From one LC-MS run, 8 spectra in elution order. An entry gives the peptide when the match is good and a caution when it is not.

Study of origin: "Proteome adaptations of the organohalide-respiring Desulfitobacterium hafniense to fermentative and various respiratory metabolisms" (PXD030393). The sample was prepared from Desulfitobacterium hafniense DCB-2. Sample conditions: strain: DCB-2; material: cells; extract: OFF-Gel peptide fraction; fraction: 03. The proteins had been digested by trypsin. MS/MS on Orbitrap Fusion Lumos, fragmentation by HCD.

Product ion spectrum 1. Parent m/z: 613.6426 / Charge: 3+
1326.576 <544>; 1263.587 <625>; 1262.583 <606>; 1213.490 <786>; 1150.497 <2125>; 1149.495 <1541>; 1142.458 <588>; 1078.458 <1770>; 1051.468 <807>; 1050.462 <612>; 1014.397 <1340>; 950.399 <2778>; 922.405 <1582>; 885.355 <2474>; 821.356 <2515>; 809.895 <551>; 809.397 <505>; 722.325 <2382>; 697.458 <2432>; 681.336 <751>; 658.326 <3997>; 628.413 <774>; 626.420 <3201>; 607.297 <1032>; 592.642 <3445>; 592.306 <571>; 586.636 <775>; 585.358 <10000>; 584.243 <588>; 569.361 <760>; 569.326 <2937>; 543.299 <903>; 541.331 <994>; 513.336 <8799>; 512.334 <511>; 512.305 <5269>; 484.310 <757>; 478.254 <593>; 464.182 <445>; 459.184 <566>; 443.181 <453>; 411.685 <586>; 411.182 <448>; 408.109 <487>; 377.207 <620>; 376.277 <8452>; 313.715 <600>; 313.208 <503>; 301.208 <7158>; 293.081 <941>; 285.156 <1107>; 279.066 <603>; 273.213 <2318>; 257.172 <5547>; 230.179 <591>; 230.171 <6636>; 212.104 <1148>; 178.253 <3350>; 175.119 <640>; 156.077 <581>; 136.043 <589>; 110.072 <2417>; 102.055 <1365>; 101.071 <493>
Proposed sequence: [+229.1629]-M[+15.9949]TEDM[+31.9898]EQALHK[+229.1629] (prob. 90%)
Cleavages seen: 10 of 10
Interpreted peaks: 513.336 = y2, 376.277 = y1, 230.171 = whole tag, 257.172 = y2²⁺, 658.326 = b4-CH4SO, 626.420 = y3, 950.399 = b6-CH4SO, 821.356 = b5-CH4SO, 885.355 = b5, 697.458 = y4, 110.072 = H immonium, 722.325 = b4, 1150.497 = b8-CH4SO 13C, 1078.458 = b7-CH4SO, 1149.495 = b8-CH4SO, 102.055 = E immonium, 1014.397 = b6, 607.297 = b3, 543.299 = b3-CH4SO, 1213.490 = b8, 681.336 = y9²⁺, 1263.587 = b9-CH4SO 13C, 377.207 = b1, 1262.583 = b9-CH4SO, 313.715 = y3²⁺, 478.254 = b2, 1142.458 = b7, 592.306 = p-CH4SO³⁺, 1326.576 = b9, 101.071 = Q immonium, 408.109 = internal EDM[+31.9898]

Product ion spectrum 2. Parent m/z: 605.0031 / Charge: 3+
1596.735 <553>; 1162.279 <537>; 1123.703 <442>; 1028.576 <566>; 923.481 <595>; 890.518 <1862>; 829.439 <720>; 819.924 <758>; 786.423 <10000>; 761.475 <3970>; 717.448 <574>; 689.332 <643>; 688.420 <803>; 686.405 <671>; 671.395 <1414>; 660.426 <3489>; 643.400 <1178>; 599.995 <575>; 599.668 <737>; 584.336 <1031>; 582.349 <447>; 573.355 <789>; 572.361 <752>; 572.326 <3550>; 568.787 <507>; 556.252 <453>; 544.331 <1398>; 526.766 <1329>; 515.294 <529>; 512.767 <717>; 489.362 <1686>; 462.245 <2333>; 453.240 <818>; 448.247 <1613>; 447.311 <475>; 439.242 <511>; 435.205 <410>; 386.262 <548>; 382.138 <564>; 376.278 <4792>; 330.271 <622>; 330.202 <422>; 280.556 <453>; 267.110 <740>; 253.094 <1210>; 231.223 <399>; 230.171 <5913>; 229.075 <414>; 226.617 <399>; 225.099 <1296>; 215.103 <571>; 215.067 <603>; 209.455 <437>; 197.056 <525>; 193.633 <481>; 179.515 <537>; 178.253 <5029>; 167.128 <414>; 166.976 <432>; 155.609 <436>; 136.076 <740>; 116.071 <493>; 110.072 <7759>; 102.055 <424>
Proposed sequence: [+229.1629]-NK[+100.0160]VDHETGNIK[+229.1629] (prob. 90%)
Cleavages seen: 8 of 10
Interpreted peaks: 786.423 = b4, 110.072 = H immonium, 230.171 = whole tag, 376.278 = y1, 761.475 = y5, 572.326 = b2, 660.426 = y4, 462.245 = b5²⁺, 890.518 = y6, 489.362 = y2, 671.395 = b3, 544.331 = a2, 526.766 = b6²⁺, 225.099 = internal DH-CO, 253.094 = internal DH, 643.400 = a3, 453.240 = b5-H2O²⁺, 267.110 = internal HE, 923.481 = b5, 215.103 = internal VD, 382.138 = internal DHE, 102.055 = E immonium

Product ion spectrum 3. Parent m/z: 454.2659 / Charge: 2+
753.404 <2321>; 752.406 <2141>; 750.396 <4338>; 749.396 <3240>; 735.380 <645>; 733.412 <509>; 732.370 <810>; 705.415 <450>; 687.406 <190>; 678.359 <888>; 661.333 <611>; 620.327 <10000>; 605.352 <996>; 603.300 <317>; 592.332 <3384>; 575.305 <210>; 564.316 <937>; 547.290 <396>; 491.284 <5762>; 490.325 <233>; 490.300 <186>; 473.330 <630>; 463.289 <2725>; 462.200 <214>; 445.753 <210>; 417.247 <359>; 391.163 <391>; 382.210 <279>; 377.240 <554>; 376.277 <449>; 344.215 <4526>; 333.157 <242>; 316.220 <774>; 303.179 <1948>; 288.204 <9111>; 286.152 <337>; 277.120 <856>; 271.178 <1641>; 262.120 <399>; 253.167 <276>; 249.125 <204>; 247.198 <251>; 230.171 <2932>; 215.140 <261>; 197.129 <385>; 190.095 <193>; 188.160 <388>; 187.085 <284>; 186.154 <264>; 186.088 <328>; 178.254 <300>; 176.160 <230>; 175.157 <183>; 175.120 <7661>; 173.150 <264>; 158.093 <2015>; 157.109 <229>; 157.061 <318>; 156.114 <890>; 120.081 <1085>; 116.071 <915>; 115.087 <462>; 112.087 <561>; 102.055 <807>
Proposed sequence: no peptide assigned

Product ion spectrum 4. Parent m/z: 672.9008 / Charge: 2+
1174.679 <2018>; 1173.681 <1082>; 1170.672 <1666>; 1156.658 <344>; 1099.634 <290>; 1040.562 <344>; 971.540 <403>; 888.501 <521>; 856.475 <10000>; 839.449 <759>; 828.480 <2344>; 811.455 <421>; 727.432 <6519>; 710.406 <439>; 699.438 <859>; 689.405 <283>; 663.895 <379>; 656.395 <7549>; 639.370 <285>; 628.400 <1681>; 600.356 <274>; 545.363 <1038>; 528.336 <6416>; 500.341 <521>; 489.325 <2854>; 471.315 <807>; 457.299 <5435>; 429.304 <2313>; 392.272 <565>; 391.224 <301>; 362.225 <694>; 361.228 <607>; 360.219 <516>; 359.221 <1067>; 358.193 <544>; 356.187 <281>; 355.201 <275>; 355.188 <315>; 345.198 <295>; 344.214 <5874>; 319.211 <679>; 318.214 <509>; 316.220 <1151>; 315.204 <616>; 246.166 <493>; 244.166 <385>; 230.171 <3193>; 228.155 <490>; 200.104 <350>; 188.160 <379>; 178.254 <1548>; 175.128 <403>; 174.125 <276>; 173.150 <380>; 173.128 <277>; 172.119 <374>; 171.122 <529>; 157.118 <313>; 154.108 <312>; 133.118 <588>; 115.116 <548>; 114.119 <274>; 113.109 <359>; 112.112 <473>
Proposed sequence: [+229.1629]-NLAQAEP[+15.9949]K[+229.1629] (prob. 90%)
Cleavages seen: 6 of 7
Interpreted peaks: 856.475 = b6, 656.395 = b4, 727.432 = b5, 528.336 = b3, 344.214 = b1, 457.299 = b2, 230.171 = whole tag, 489.325 = y2, 828.480 = a6, 429.304 = a2, 628.400 = a4, 316.220 = a1, 699.438 = a5, 471.315 = y2-H2O, 839.449 = b6-NH3, 500.341 = a3, 888.501 = y6, 710.406 = b5-NH3, 663.895 = p-H2O²⁺, 200.104 = internal AQ, 639.370 = b4-NH3, 689.405 = y4, 600.356 = y3-H2O

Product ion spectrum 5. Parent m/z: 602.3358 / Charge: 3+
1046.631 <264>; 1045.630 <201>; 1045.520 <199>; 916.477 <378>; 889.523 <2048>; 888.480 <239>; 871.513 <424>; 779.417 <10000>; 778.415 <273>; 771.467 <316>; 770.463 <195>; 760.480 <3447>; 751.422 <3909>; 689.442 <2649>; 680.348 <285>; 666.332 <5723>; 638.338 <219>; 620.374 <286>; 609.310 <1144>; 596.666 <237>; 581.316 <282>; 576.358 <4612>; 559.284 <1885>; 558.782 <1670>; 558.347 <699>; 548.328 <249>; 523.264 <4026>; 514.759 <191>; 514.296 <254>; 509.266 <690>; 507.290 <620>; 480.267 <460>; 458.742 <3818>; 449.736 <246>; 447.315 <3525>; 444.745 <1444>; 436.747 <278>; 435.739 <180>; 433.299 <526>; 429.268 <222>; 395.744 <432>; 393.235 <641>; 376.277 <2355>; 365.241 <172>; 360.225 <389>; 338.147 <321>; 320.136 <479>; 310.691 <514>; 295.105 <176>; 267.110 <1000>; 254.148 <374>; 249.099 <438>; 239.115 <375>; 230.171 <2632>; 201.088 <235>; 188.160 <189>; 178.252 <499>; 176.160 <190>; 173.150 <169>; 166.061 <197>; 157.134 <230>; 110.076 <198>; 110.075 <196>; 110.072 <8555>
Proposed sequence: [+229.1629]-YSEGLHQ[+0.9840]AIEAK[+229.1629] (prob. 99%)
Cleavages seen: 11 of 11
Interpreted peaks: 779.417 = b5, 110.072 = H immonium, 666.332 = b4, 576.358 = y3, 523.264 = b7²⁺, 751.422 = a5, 458.742 = b6²⁺, 447.315 = y2, 760.480 = y5, 689.442 = y4, 230.171 = whole tag, 376.277 = y1, 889.523 = y6, 559.284 = b8²⁺ 13C, 558.782 = b8²⁺, 609.310 = b3, 267.110 = internal HQ[+0.9840], 558.347 = y3-H2O, 393.235 = b1, 480.267 = b2, 871.513 = y6-H2O, 916.477 = b6, 239.115 = internal HQ[+0.9840]-CO, 338.147 = internal HQ[+0.9840]A, 581.316 = a3, 436.747 = y6-NH3²⁺, 449.736 = b6-H2O²⁺, 888.480 = a6, 596.666 = p-NH3³⁺, 201.088 = internal Q[+0.9840]A, 638.338 = a4, 1045.520 = b7, 365.241 = a1

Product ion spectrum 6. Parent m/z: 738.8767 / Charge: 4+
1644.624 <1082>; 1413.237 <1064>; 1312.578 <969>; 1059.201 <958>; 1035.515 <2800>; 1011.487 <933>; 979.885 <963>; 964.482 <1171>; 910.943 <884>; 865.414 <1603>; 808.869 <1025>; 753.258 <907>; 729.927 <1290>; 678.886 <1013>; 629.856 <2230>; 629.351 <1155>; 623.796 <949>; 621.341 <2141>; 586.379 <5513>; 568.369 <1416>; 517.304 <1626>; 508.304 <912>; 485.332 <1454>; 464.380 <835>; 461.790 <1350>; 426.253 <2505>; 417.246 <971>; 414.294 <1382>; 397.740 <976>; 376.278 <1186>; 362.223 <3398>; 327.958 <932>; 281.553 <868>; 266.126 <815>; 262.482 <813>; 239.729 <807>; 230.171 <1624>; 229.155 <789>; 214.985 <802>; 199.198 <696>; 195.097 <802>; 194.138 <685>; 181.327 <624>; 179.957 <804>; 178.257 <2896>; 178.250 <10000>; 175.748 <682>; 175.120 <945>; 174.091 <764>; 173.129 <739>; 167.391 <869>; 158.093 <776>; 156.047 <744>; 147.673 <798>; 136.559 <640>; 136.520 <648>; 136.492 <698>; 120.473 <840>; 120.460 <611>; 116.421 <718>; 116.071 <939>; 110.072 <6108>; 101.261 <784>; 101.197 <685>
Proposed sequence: [+229.1629]-IAATHAGVTVGEDGGSHQAVEDVAIM[+31.9898]R (prob. 35%); else other (prob. 65%)
Interpreted peaks: 110.072 = H immonium, 586.379 = b4, 362.223 = b5²⁺, 1035.515 = y9, 426.253 = b7²⁺, 621.341 = y5, 517.304 = b9-H2O²⁺, 230.171 = whole tag, 865.414 = y7, 485.332 = b3, 568.369 = b4-H2O, 414.294 = b2, 964.482 = y8, 808.869 = y15²⁺, 397.740 = b6²⁺, 417.246 = b7-H2O²⁺, 175.120 = y1, 266.126 = internal HAG, 158.093 = y1-NH3

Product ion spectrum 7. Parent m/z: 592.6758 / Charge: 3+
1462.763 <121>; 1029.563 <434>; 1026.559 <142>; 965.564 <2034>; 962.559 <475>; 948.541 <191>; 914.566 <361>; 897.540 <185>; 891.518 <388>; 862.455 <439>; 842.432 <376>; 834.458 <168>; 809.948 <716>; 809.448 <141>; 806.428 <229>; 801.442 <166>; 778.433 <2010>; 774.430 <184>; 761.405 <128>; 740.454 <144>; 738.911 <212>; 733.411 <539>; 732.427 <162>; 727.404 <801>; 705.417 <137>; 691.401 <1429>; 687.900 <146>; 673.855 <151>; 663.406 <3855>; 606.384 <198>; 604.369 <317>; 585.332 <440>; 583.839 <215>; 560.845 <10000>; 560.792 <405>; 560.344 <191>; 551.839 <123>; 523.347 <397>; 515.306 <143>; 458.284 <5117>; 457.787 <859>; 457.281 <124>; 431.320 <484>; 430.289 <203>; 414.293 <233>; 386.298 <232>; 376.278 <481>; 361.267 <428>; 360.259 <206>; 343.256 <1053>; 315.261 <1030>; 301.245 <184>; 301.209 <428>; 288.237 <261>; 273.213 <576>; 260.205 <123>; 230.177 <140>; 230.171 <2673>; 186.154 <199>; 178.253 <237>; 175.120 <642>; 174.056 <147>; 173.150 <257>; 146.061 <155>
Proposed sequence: [+229.1629]-ALW[+3.9949]EEPGK[+229.1629]VER (prob. 40%); else other (prob. 60%)
Interpreted peaks: 230.171 = whole tag, 457.787 = y6²⁺, 175.120 = y1, 273.213 = a1, 733.411 = b4, 862.455 = b5, 301.209 = b1, 914.566 = y6, 604.369 = b3, 414.293 = b2, 386.298 = a2, 897.540 = y6-NH3, 834.458 = a5, 705.417 = a4

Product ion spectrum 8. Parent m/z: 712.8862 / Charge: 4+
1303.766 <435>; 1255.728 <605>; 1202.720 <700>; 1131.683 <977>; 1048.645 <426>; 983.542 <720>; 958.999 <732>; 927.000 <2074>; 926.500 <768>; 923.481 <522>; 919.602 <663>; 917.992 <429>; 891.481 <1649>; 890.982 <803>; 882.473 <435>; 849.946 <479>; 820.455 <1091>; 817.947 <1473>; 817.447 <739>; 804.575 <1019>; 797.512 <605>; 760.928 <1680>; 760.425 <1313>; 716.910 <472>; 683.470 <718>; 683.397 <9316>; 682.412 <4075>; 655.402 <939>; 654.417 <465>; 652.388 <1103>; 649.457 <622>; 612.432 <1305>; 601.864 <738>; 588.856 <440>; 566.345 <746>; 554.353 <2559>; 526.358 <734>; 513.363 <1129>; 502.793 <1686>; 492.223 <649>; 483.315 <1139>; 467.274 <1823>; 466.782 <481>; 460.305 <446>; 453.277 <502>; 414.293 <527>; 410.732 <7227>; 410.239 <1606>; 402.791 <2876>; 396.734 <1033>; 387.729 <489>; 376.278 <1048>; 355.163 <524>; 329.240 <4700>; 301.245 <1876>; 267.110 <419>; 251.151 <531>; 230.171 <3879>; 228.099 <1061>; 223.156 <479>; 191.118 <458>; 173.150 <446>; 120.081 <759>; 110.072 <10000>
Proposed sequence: [+229.1629]-VPGAQ[+0.9840]HLAFNSETAM[+15.9949]EDAK[+229.1629]K[+229.1629] (prob. 95%)
Cleavages seen: 11 of 19
Interpreted peaks: 110.072 = H immonium, 683.397 = b5, 410.732 = b6²⁺, 329.240 = b1, 230.171 = whole tag, 402.791 = y3²⁺, 554.353 = b4, 301.245 = a1, 467.274 = b7²⁺, 502.793 = b8²⁺, 483.315 = b3, 820.455 = b6, 376.278 = y1, 804.575 = y3, 1131.683 = y6-CH4SO, 655.402 = a5, 120.081 = F immonium, 526.358 = a4, 1202.720 = y7-CH4SO, 919.602 = y4, 492.223 = internal PGAQ[+0.9840]H, 251.151 = internal HL, 355.163 = internal PGAQ[+0.9840], 223.156 = internal HL-CO, 460.305 = y4²⁺, 1303.766 = y8-CH4SO, 1048.645 = y5, 267.110 = internal Q[+0.9840]H